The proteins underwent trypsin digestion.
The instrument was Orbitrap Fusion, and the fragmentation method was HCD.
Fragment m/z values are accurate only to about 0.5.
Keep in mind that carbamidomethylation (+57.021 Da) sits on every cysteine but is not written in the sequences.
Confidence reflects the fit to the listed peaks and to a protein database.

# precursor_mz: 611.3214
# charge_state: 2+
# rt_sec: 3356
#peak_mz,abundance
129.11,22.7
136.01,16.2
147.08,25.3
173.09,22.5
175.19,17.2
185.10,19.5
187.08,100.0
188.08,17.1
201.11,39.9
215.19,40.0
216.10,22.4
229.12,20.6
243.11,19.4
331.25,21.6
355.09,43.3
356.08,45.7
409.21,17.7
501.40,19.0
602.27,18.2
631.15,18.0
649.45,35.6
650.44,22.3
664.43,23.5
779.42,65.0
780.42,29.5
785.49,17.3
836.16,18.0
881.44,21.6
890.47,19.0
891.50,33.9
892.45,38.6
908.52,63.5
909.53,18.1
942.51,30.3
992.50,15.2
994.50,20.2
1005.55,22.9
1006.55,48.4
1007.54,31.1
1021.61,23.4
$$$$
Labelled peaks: y1 +K = 147.08 | y3 +AI = 331.25 | y5 +GL = 501.40 | y6 +Y = 664.43 | y7 +D = 779.42 | y8 +E = 908.52 | y9 +L = 1021.61 | b2 +EA = 201.11 | b8 = 891.50 | y1-18 = 129.11 | y2-17 = 243.11 | y8-18 = 890.47 | a2 = 173.09 | precursor-18^2 = 602.27 | imm. Y = 136.01 | y7 M+1 = 780.42 | y8 M+1 = 909.53
Candidate peptides:
#1 EALEDYGLAIK | confident
PTMs: none | Theoretical neutral mass: 1220.6289 Da | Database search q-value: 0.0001 | Residues the ladder does not order: E1-A2, G7-L8, A9-I10